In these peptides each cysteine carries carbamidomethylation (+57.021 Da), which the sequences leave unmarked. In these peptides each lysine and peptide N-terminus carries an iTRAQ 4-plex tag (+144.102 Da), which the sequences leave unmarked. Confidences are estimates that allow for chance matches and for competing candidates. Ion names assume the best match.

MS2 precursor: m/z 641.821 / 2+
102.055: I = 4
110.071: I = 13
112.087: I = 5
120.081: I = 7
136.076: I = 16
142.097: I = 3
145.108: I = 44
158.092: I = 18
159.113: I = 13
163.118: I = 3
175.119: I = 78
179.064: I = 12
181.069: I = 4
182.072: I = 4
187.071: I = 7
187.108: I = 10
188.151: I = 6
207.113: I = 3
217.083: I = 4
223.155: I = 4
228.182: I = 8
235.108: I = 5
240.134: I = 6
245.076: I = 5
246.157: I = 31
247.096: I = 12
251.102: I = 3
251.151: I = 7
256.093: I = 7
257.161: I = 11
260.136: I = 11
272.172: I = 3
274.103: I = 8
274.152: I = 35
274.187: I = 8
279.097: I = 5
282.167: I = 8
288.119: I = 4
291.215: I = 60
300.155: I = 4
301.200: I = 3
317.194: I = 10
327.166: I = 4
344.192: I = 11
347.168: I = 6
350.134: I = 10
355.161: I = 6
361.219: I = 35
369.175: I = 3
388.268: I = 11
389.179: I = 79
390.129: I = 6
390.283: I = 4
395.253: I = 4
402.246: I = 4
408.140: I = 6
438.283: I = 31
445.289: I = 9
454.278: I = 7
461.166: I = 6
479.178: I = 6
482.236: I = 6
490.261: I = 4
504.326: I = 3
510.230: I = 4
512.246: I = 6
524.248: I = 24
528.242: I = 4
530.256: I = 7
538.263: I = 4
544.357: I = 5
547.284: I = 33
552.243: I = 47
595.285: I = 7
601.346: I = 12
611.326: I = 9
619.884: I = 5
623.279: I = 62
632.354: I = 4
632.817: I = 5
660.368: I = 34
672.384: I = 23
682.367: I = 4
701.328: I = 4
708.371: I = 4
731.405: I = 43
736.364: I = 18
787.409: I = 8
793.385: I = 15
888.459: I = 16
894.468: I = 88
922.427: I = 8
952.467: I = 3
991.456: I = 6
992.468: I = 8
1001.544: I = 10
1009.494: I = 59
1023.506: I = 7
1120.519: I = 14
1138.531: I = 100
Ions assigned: y1 at 175.119; y2 at 274.187; y3 at 361.219; y4 at 490.261; y5 at 547.284; y6 at 660.368; y7 at 731.405; y8 at 894.468; y9 at 1009.494; b1 at 274.152; b2 at 389.179; b3 at 552.243; b4 at 623.279; b5 at 736.364; b6 at 793.385; b7 at 922.427; y1-NH3 at 158.092; y2-NH3 at 257.161; y3-NH3 at 344.192; y5-NH3 at 530.256; y9-NH3 at 992.468; b8-H2O at 991.456; a1 at 246.157; a3 at 524.248; a4 at 595.285; a5 at 708.371; precursor-H2O^2 at 632.817; internal SV-CO at 159.113; internal GE at 187.071; internal SV at 187.108; internal YA-CO at 207.113; internal ES at 217.083; internal YA at 235.108; internal DY-CO at 251.102; internal GES-H2O at 256.093; internal GES at 274.103; internal DY at 279.097; internal LGE at 300.155; internal DYA at 350.134; E immonium at 102.055; R-NH3 immonium at 112.087; Y immonium at 136.076; tag ion at 145.108
Ranking: {"EDYALGESVR": "99%"}
Mods: only the fixed ones | Molecular formula: C52[13C]3H87N14[15N]O20 | Monoisotopic mass: 1281.6323 Da | Intensity explained: 62% | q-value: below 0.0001 | Protein: E3 ubiquitin-protein ligase RNF126 (Rnf126, Q91YL2) | Position in protein: 236-245 | Precursor neutral mass: 1281.627 Da | Residues whose order the peaks leave open: none

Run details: Material from Mus musculus was analysed. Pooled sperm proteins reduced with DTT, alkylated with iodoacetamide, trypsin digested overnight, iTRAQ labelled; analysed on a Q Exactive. Sample conditions: material: sperm; itraq mix: Cmtm4 knockout and wild type. Protein digestion was performed with trypsin. Acquisition was done on Q Exactive.